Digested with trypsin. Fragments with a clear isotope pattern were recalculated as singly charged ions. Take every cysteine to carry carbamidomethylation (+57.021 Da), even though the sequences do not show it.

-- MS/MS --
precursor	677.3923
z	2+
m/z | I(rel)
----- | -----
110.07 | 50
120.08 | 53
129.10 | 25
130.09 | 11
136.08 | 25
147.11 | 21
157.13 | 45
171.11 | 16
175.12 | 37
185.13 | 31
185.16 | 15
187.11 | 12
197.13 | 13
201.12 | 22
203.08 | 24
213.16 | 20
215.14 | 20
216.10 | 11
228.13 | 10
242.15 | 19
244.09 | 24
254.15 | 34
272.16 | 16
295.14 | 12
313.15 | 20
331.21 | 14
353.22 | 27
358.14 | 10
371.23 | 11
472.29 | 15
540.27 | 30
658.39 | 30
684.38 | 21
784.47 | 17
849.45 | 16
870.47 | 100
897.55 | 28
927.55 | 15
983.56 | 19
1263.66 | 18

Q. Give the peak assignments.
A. a2 = 157.13, y1 = 175.12, b2 = 185.13, b3-H2O = 254.15, b3 = 272.16, b4-H2O = 353.22, b4 = 371.23, y4 = 472.29, y6 = 658.39, y8 = 870.47, y9 = 983.56

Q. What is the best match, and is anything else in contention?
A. ALSVLPDSVPLSR
Conf.: confident
Next best: n/a

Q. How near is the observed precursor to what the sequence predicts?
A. The calculated m/z comes out at 677.3905, for an error of +2.7 ppm.

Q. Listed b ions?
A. b2, b3 and b4.

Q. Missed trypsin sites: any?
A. Zero missed sites.